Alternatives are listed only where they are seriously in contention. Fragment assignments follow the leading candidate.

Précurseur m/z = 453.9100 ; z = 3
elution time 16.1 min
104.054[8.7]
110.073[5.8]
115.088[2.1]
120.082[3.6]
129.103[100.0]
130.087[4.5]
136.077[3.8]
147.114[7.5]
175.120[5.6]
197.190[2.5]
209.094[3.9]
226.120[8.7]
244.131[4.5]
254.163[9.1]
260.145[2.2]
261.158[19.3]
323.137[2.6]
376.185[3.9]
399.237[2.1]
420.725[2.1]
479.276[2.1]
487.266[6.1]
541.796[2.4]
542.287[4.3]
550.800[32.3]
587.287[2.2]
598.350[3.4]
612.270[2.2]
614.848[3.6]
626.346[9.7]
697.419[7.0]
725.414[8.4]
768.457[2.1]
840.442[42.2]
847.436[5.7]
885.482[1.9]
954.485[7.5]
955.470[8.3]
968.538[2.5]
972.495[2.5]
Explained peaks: 147.114 is y1 | 261.158 is y2 | 376.185 is y3 | 847.436 is y8 | 550.800 is y10^2+ | 614.848 is y11^2+ | 260.145 is b2 | 885.482 is b8 | 129.103 is y1-18 | 130.087 is y1-17 | 244.131 is y2-17 | 541.796 is y10-18^2+ | 542.287 is y10-17^2+ | 226.120 is int(PAG) | 479.276 is int(PRPAG) | 587.287 is int(PAGFVD) | 626.346 is int(PRPAGF) | 104.054 is immonium M | 120.082 is immonium F
Possible peptides:
1. MKPRPAGFVDNK (0.90)
Modified residues: none
Theoretical neutral mass: 1358.7129 Da
Error: -3.5 ppm
Explained intensity: 63%
Protein match: Nuclear valosin-containing protein-like (NVL, O15381)

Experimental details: Material from Homo sapiens was analysed. Sample conditions: strain: HEK293; material: cells; fraction: 04. Digestion: trypsin. Ion dissociation was performed by HCD.